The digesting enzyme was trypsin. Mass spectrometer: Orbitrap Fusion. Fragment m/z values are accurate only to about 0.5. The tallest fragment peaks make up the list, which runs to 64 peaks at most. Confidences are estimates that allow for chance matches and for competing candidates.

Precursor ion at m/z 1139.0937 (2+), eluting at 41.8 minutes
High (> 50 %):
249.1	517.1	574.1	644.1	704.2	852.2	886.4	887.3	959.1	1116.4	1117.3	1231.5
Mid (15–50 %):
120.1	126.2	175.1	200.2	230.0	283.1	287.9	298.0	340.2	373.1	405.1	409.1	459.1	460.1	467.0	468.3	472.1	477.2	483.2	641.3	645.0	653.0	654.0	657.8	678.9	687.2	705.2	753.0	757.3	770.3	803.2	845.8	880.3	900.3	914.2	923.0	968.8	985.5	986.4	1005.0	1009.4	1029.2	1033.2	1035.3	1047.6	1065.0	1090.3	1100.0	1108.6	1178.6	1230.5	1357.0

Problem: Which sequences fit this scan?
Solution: TFLDNLTELNMVEIQDIIR
Reliability: almost certain, 99%

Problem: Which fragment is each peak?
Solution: 120.1 = imm F; 175.1 = y1; 249.1 = b2; 287.9 = y2; 459.1 = b4-H2O; 477.2 = b4; 574.1 = b5-NH3; 644.1 = y5; 687.2 = b6-NH3; 704.2 = b6; 757.3 = y6; 886.4 = y7; 985.5 = y8; 986.4 = y8 iso1; 1047.6 = b9; 1116.4 = y9; 1230.5 = y10

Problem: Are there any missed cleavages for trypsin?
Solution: No.

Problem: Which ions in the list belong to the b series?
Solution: b2, b4, b6 and b9.

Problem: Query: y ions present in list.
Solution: y1, y2, y5, y6, y7, y8, y9 and y10.

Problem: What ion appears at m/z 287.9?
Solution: At m/z 287.9: y2, corresponding to the last 2 residues (IR), charge 1+.